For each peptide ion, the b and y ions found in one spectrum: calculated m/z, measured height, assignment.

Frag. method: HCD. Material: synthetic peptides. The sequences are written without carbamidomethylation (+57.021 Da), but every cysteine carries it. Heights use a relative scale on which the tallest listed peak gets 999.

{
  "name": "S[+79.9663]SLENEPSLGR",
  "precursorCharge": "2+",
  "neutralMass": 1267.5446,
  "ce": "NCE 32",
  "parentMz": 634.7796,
  "mz": [175.1190, 232.1404, 345.2245, 432.2565, 529.3093, 658.3519, 772.3948, 901.4374, 1014.5214],
  "I": [160, 110, 30, 60, 999, 190, 559, 390, 50],
  "ann": ["y1", "y2", "y3", "y4", "y5", "y6", "y7", "y8", "y9"]
}

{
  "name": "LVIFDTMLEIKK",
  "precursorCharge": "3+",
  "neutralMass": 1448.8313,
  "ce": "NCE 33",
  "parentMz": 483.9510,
  "mz": [147.1128, 213.1598, 275.2078, 315.7129, 326.2438, 388.2918, 431.7570, 489.2704, 517.3344, 562.8046, 619.3467, 630.4185, 668.8809, 689.3868, 761.4590, 862.5067, 977.5336, 1124.6021],
  "I": [170, 719, 280, 40, 60, 230, 90, 100, 290, 400, 250, 430, 30, 30, 290, 490, 999, 629],
  "ann": ["y1", "b2", "y2", "y5++", "b3", "y3", "y7++", "y8++", "y4", "y9++", "y10++", "y5", "y11++", "b6", "y6", "y7", "y8", "y9"]
}

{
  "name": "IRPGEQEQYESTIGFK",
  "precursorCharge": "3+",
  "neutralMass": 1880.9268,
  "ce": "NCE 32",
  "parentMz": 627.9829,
  "mz": [147.1128, 270.1924, 277.1583, 294.1812, 341.1876, 351.2027, 405.7089, 424.2667, 464.2867, 469.7382, 551.2698, 553.3093, 652.3665, 681.3679, 781.4091, 806.8781, 810.4105, 938.4690, 944.4724, 1072.5310, 1101.5323, 1201.5735, 1230.5750],
  "I": [298, 818, 26, 363, 169, 610, 363, 39, 208, 272, 143, 493, 843, 597, 882, 156, 688, 532, 999, 169, 26, 65, 26],
  "ann": ["y1", "b2", "b5++", "y2", "b6++", "y3", "b7++", "b4", "y4", "b8++", "b9++", "b5", "y6", "b6", "y7", "y14++", "b7", "b8", "y8", "y9", "b9", "y10", "b10"]
}

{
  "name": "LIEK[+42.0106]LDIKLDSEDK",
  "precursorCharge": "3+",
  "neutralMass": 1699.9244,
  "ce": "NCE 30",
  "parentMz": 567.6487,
  "mz": [147.1128, 227.1754, 262.1397, 417.7138, 474.2558, 478.2144, 526.3235, 531.7693, 588.3113, 593.2413, 673.3641, 706.3254, 737.8854, 754.4345, 794.4274, 834.4203, 947.5044, 1062.5314, 1175.6154],
  "I": [40, 130, 90, 20, 90, 80, 20, 30, 70, 50, 200, 100, 999, 20, 320, 70, 60, 80, 90],
  "ann": ["y1", "b2", "y2", "y7++", "y8++", "y4", "b4", "y9++", "y10++", "y5", "y11++", "y6", "y12++", "b6", "y13++", "y7", "y8", "y9", "y10"]
}

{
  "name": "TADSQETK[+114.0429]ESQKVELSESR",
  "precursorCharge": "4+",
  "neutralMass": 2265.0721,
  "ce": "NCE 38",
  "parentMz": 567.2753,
  "mz": [173.0921, 175.1190, 262.1510, 288.1190, 375.1510, 391.1936, 474.2614, 478.2256, 503.2096, 538.2908, 545.6163, 581.8068, 591.3097, 625.9692, 631.3167, 632.2522, 646.3281, 720.3522, 722.3488, 767.3970, 817.9208, 819.4207, 882.4421, 938.4501, 947.5156, 1075.5742, 1162.6062, 1291.6488],
  "I": [390, 110, 440, 100, 40, 100, 100, 490, 30, 20, 20, 80, 549, 30, 20, 30, 130, 999, 80, 160, 230, 749, 110, 40, 240, 80, 150, 120],
  "ann": ["b2", "y1", "y2", "b3", "b4", "y3", "y8++", "y4", "b5", "y9++", "y13+++", "y10++", "y5", "b16+++", "y15+++", "b6", "y11++", "y6", "y18+++", "y12++", "y13++", "y7", "y14++", "b16++", "y8", "y9", "y10", "y11"]
}

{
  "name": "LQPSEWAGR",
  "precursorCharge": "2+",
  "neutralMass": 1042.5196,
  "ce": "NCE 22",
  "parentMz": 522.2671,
  "mz": [242.1499, 401.6957, 465.7250, 489.2568, 705.3315, 802.3842],
  "I": [729, 529, 20, 10, 10, 999],
  "ann": ["b2", "y7++", "y8++", "y4", "y6", "y7"]
}

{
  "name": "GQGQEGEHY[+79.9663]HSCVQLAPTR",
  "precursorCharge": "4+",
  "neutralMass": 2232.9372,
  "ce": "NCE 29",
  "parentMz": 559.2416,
  "mz": [175.1190, 186.0873, 187.1133, 222.6319, 243.1088, 276.1666, 373.2194, 444.2565, 517.1890, 557.3406, 559.8752, 578.9188, 621.9330, 645.7304, 683.6263, 685.3992, 725.7457, 775.2799, 784.4676, 839.3092, 867.8745, 895.8513],
  "I": [130, 370, 80, 20, 20, 40, 999, 569, 30, 579, 30, 20, 20, 20, 709, 290, 80, 250, 40, 370, 130, 90],
  "ann": ["y1", "b2", "y3++", "y4++", "b3", "y2", "y3", "y4", "b13+++", "y5", "b14+++", "y14+++", "y15+++", "b11++", "y17+++", "y6", "b12++", "b13++", "y7", "b14++", "y14++", "b15++"]
}

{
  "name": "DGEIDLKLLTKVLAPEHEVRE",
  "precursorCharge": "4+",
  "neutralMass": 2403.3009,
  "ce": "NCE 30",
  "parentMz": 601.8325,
  "mz": [148.0604, 173.0557, 302.0983, 335.1694, 403.2299, 415.1823, 436.2420, 448.2170, 469.9245, 483.7356, 530.2093, 532.2725, 540.2776, 545.3139, 588.0122, 589.8118, 625.0192, 625.7069, 653.8593, 663.3874, 664.0493, 668.0334, 669.3315, 701.7439, 704.3832, 744.7581, 760.9252, 763.7653, 817.4672, 868.4957, 884.4724, 895.4268, 966.4639, 997.5565],
  "I": [87, 217, 652, 261, 87, 87, 87, 348, 87, 174, 43, 217, 217, 87, 174, 348, 87, 304, 174, 43, 999, 43, 130, 956, 217, 130, 87, 43, 130, 87, 87, 217, 43, 43],
  "ann": ["y1", "b2", "b3", "y5++", "y3", "b4", "y11+++", "y7++", "y12+++", "y8++", "b5", "y4", "y9++", "y14+++", "y15+++", "y10++", "b17+++", "y16+++", "y11++", "b12++", "y17+++", "b18+++", "y5", "y18+++", "y12++", "y19+++", "y13++", "y20+++", "y14++", "b16++", "b8", "y7", "y8", "b9"]
}

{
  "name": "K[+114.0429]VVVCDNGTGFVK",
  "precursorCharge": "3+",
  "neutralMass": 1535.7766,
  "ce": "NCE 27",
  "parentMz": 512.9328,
  "mz": [147.1128, 197.1284, 221.1446, 246.1812, 270.6788, 276.1630, 342.2136, 350.6942, 361.6952, 393.2496, 408.2076, 441.2820, 450.2711, 465.2291, 493.7398, 499.2240, 540.3504, 548.7582, 551.3188, 572.7744, 598.2924, 608.3402, 700.3810, 722.3832, 815.4080, 837.4101, 929.4509, 986.4724, 997.4407, 1096.5092],
  "I": [240, 10, 20, 140, 90, 20, 320, 40, 10, 60, 20, 999, 360, 50, 90, 130, 929, 30, 260, 20, 10, 779, 170, 300, 160, 300, 10, 20, 110, 20],
  "ann": ["y1", "y3++", "b3++", "y2", "b4++", "y5++", "b2", "b5++", "y7++", "y3", "b6++", "b3", "y4", "b7++", "b8++", "y9++", "b4", "y10++", "y5", "b10++", "y11++", "y6", "b5", "y7", "b6", "y8", "b7", "b8", "y9", "y10"]
}

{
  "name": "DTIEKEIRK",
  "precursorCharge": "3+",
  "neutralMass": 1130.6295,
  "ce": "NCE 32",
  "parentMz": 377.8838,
  "mz": [147.1128, 208.6526, 217.0819, 273.1739, 303.2139, 337.2214, 401.7427, 416.2980, 458.2847, 508.8086, 545.3406, 673.4355, 802.4781],
  "I": [130, 70, 160, 30, 160, 260, 240, 509, 320, 80, 999, 669, 589],
  "ann": ["y1", "y3++", "b2", "y4++", "y2", "y5++", "y6++", "y3", "y7++", "y8++", "y4", "y5", "y6"]
}